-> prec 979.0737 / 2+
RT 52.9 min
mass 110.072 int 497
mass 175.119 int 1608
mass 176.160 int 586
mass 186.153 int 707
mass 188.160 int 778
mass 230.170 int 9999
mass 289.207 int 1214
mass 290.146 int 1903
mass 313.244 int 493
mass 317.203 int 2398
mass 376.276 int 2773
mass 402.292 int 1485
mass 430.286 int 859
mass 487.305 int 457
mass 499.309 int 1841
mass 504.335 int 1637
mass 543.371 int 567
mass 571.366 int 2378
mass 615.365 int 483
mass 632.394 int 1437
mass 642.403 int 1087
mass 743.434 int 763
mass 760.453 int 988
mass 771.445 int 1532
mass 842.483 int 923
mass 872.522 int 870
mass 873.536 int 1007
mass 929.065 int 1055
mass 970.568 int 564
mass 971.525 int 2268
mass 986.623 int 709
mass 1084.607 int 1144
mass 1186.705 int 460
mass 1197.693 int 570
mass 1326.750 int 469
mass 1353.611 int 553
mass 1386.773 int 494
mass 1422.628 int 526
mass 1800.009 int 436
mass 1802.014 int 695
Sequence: (tmt)-LK(succ)AEAELLQQQK(tmt)
Est. probability: 90%
Close rivals: none
PTMs: a TMT 6/10/11-plex tag on the N-terminus, succinylation on K2 and a TMT 6/10/11-plex tag on K12; Chemical formula: C81[13C]8H151N19[15N]2O27; Theoretical neutral mass: 1956.1297 Da; Intensity explained: 61%; Backbone bonds with an ion: 10 of 11; Observed mass: 1956.133 Da
What each peak is:
230.170  intact tag
376.276  y1
487.305  y2-NH3
504.335  y2
543.371  a2
571.366  b2
615.365  y3-NH3
632.394  y3
642.403  b3
760.453  y4
771.445  b4
842.483  b5
873.536  y5
970.568  p-NH3(2+)
971.525  b6
986.623  y6
1084.607  b7
1186.705  y8
1197.693  b8
1386.773  y10

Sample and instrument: Sample organism: Mus musculus. Recorded for this sample: strain: C57BL/6 background; material: tibialis anterior muscle; health: mixed: healthy and Duchenne muscular dystrophy models; time: 16 weeks of age; multiplexed genotypes: wild type, mdx, mdx52 (3 mice each); fraction: IEF fraction 34. Cleavage enzyme: trypsin. Spectra were recorded on Q Exactive using HCD fragmentation.